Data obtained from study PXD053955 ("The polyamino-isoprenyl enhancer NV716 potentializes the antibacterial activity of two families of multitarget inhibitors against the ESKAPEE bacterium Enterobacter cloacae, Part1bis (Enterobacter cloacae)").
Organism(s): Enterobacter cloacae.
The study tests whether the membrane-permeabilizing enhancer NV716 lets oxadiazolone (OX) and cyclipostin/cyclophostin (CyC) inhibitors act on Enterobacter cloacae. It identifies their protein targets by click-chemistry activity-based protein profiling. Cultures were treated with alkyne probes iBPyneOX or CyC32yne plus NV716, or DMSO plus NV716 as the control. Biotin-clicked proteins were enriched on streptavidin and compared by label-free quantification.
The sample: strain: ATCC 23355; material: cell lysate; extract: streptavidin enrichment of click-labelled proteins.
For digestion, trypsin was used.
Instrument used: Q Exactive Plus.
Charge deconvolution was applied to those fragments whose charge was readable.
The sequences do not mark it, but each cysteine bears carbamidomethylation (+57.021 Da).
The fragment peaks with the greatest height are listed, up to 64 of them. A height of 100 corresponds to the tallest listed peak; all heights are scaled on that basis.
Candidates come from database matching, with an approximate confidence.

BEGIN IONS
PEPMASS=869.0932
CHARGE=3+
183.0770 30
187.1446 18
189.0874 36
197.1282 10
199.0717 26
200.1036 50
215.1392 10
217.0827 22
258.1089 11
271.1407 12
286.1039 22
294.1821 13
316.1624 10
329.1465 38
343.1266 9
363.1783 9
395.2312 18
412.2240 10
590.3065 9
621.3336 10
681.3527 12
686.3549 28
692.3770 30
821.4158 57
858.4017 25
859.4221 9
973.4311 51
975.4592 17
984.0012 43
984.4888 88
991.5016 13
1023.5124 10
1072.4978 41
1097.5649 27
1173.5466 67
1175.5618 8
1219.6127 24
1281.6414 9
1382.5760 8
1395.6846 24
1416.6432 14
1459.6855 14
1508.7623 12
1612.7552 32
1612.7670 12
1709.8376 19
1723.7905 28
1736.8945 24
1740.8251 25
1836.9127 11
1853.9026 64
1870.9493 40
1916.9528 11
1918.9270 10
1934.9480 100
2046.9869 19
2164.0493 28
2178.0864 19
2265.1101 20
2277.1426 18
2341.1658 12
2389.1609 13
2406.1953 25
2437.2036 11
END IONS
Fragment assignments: 621.3336 [y5]; 692.3770 [y6]; 821.4158 [y7]; 984.4888 [y8]; 1097.5649 [y9]; 1459.6855 [y12]; 1709.8376 [y14]; 1934.9480 [y16]; 2164.0493 [y18]; 2277.1426 [y19]; 2406.1953 [y20]; 200.1036 [b2]; 329.1465 [b3]; 681.3527 [b12^2+]; 1870.9493 [y16-CH4SO]; 1916.9528 [y16-H2O]; 2389.1609 [y20-NH3]; 183.0770 [b2-NH3]; 363.1783 [PQH internal]; 590.3065 [PQHIN internal]
Likeliest peptide: AQELTQPQHINTM(ox)LYEAEVFAR, probability 0.99
PTMs: oxidation on M13 | Elemental formula: C114H177N31O37S | Monoisotopic mass: 2604.2642 Da | Matched intensity: 41% | Bond coverage: 12 of 21 | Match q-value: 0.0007 | Measured neutral mass: 2604.258 Da | Residues whose order the peaks leave open: A1-Q2, T5-Q6, P7-Q8, H9-I10, N11-T12, E18-R22